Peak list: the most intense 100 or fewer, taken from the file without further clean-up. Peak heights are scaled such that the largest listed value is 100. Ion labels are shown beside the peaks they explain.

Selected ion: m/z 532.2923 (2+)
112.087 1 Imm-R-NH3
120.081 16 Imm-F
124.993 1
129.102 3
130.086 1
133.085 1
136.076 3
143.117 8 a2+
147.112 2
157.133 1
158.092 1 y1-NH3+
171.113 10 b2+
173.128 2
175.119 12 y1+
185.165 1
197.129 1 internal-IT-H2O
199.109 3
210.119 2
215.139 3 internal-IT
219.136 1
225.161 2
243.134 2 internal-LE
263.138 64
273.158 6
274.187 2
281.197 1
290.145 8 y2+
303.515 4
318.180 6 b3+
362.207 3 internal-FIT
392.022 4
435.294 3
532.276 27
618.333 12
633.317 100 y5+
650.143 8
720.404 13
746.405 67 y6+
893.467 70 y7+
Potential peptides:
  GLFITLEDR | 99%
Mods: none | Theoretical neutral mass: 1062.5710 Da | Intensity explained: 65% | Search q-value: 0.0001 | Observed mass: 1062.570 Da | Residues whose order the peaks leave open: G1-L2, T5-E7

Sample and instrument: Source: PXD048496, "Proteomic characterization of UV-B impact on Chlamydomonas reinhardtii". The biological source of the sample is Chlamydomonas reinhardtii. Sample conditions: material: cells, membrane-enriched pellet; treatment: control (UV-B blocked); time: 16 h; medium: High Salt Medium. Enzyme used for proteolysis: trypsin. Instrument for these spectra: Q Exactive HF.